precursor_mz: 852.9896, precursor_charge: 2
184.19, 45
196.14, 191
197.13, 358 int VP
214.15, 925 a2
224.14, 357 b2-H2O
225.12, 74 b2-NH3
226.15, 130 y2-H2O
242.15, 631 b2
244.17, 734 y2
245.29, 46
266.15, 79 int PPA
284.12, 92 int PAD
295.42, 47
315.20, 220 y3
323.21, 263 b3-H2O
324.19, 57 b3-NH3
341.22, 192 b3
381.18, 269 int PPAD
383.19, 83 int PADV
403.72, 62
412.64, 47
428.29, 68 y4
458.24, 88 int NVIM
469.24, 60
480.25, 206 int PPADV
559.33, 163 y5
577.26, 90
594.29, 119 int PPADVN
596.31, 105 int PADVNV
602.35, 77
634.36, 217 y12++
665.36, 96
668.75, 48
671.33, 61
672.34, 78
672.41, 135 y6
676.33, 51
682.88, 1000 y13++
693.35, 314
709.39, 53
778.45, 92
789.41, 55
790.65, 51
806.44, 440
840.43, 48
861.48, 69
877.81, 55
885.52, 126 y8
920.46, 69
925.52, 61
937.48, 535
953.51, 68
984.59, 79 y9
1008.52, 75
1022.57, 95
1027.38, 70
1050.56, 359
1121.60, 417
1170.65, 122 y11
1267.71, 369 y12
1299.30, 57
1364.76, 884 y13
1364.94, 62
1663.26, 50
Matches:
1) QIVPPADVNVIMIAPK - 0.99
Formula: C78H133N19O21S | Calculated mass: 1703.9644 Da | Intensity explained: 67% | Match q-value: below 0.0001 | Protein: Ketol-acid reductoisomerase (NADP(+)) (ilvC, Q8KER7) | Residues: 115-130 | Protein's organism: Chlorobaculum tepidum | Neutral mass: 1703.965 Da

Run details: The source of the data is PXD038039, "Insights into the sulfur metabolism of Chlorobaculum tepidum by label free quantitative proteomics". The origin of the sample is Chlorobaculum tepidum TLS. Cleavage enzyme: trypsin. The peptide ions were fragmented by HCD.